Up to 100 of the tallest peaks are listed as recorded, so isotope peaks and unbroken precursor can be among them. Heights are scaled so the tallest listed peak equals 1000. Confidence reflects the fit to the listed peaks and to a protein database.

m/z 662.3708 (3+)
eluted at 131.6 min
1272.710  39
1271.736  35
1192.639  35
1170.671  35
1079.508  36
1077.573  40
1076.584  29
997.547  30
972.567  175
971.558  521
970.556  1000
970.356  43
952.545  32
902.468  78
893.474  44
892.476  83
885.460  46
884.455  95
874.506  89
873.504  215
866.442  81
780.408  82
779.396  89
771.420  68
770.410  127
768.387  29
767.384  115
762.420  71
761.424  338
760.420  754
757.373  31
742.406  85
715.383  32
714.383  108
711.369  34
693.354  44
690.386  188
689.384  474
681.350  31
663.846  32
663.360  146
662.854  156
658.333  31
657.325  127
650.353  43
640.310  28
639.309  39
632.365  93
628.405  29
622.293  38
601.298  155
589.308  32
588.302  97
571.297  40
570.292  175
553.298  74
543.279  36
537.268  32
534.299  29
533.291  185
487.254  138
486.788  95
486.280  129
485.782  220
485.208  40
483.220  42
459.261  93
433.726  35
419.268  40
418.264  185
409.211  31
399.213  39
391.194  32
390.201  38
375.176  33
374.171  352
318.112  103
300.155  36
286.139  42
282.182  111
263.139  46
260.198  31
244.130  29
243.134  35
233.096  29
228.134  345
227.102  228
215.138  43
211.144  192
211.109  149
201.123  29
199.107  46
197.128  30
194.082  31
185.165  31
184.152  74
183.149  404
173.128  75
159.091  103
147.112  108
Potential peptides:
  VQPEFLTSLPIAGVDGTLK (confidence 99%)
Chemical formula: C91H149N21O28
Cleavages seen: 14 of 18
Order not fixed by the main ion series: V1-Q2, P3-F5, G16-T17
What each peak is: y1 +K at 147.11, y2 +L at 260.20, y4 +GT at 418.26, y5 +D at 533.29, y6 +V at 632.37, y7 +G at 689.38, y8 +A at 760.42, y9 +I at 873.50, y10 +P at 970.56, y10^2 at 485.78, y12 +SL at 1170.67, b2 +VQ at 228.13, b5 +PEF at 601.30, b6 +L at 714.38, b8 +TS at 902.47, y4-NH3^2 at 201.12, y8-H2O at 742.41, y10-H2O at 952.55, b2-NH3 at 211.11, b8-H2O at 884.46, LP-CO internal at 183.15, LT-H2O internal at 197.13, PE-CO internal at 199.11, LP internal at 211.14, LT internal at 215.14, PE internal at 227.10, PIA internal at 282.18, PEF internal at 374.17, EFL internal at 390.20, PEFL internal at 487.25, PIAGVD internal at 553.30, PEFLT internal at 588.30, LP-CO internal+i at 184.15, PEF internal+i at 375.18, y4+i at 419.27, y10^2+i at 486.28, y5+i at 534.30, PEFLT internal+i at 589.31, y7+i at 690.39, b6+i at 715.38, y8+i at 761.42, y9+i at 874.51, b8-H2O+i at 885.46, y10+i at 971.56, y10+2i at 972.57

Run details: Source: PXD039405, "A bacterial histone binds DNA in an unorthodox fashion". The sample: organism: Bdellovibrio bacteriovorus; material: cells; extract: whole cell extract; method: Q Exactive, HCD, 120 min gradient. Proteolysis: trypsin. The fragmentation method was HCD.